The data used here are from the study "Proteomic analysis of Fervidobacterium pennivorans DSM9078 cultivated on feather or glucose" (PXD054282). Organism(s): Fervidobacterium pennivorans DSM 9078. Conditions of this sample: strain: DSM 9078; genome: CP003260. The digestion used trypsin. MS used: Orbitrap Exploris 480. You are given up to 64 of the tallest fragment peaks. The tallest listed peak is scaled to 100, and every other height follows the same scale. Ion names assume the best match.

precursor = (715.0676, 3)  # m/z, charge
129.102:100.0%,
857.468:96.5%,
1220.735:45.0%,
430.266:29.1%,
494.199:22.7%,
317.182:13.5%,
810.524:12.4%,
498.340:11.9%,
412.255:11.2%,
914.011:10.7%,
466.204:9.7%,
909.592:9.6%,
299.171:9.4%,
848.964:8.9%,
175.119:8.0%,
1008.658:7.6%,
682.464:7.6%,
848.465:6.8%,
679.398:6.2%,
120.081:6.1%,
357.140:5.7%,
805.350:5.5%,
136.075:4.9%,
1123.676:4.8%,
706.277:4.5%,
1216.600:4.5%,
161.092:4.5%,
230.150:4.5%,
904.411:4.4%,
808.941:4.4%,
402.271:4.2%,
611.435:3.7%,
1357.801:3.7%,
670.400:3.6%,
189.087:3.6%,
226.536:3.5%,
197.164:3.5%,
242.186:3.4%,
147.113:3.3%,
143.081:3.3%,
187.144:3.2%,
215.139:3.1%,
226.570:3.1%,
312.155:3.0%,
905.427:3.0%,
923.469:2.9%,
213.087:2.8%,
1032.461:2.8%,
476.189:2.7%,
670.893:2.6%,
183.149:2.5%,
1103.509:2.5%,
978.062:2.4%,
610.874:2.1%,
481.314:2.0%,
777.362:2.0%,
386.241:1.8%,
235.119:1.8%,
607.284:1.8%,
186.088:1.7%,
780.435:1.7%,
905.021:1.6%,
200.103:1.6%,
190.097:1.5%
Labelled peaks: 175.119 -> y(1); 498.340 -> y(4); 611.435 -> y(5); 682.464 -> y(6); 810.524 -> y(7); 909.592 -> y(8); 1008.658 -> y(9); 1123.676 -> y(10); 1220.735 -> y(11); 610.874 -> y(11)^2+; 1357.801 -> y(12); 679.398 -> y(12)^2+; 780.435 -> y(14)^2+; 808.941 -> y(15)^2+; 857.468 -> y(16)^2+; 914.011 -> y(17)^2+; 978.062 -> y(18)^2+; 189.087 -> b(2); 317.182 -> b(3); 430.266 -> b(4); 923.469 -> b(9); 481.314 -> y(4)-NH3; 670.400 -> y(12)-H2O^2+; 670.893 -> y(12)-NH3^2+; 848.465 -> y(16)-H2O^2+; 848.964 -> y(16)-NH3^2+; 299.171 -> b(3)-H2O; 412.255 -> b(4)-H2O; 1216.600 -> b(12)-H2O; 161.092 -> a(2); 402.271 -> a(4); 200.103 -> internal QA; 213.087 -> internal PD; 230.150 -> internal TK; 235.119 -> internal HP; 242.186 -> internal KI; 312.155 -> internal PDV; 357.140 -> internal PGSD; 494.199 -> internal PGSDH
Assignment: STKIPGSDHPDVVQALPLLR [very high, 99%]
PTMs: none
Chemical formula: C95H159N27O29
Monoisotopic mass: 2142.1797 Da
Mass error: +0.6 ppm
Intensity explained: 68%
Bond coverage: 15 of 19